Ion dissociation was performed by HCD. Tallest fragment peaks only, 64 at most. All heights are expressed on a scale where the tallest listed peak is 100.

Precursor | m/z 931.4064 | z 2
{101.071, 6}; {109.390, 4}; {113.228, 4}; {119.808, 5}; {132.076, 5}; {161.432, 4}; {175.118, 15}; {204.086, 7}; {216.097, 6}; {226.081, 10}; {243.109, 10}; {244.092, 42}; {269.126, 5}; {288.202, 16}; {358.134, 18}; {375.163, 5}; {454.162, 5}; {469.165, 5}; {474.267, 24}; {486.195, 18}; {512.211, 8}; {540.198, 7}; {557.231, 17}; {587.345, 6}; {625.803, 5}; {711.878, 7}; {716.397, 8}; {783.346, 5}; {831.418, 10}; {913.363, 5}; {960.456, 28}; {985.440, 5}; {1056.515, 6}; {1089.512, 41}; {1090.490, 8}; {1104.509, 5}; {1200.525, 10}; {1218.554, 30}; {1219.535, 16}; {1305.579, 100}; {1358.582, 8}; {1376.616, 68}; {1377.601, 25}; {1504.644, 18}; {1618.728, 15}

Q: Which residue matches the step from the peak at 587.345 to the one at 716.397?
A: The gap amounts to 129.052; the matching residue is glutamate (E) at residue mass 129.043.

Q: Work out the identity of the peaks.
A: 175.118 = y1+ +R | 288.202 = y2+ +L | 474.267 = y4+ +GE | 587.345 = y5+ +L | 716.397 = y6+ +E | 831.418 = y7+ +D | 960.456 = y8+ +E | 1089.512 = y9+ +E | 1218.554 = y10+ +E | 1305.579 = y11+ +S | 1376.616 = y12+ +A | 1618.728 = y14+ +NQ | 244.092 = b2+ +NE | 358.134 = b3+ +N | 486.195 = b4+ +Q | 557.231 = b5+ +A | 1200.525 = y10-H2O+ | 226.081 = b2-H2O+ | 469.165 = b4-NH3+ | 540.198 = b5-NH3+ | 216.097 = a2+ | 243.109 = int(NQ) | 101.071 = Imm-Q

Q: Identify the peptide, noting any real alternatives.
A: NENQASEEEDELGELR
Probability: 0.99

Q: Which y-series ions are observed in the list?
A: y1, y2, y4, y5, y6, y7, y8, y9, y10, y11, y12 and y14.

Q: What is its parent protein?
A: Protein phosphatase 1 regulatory subunit 1B (PPP1R1B, Q9UD71), residues 97 to 112.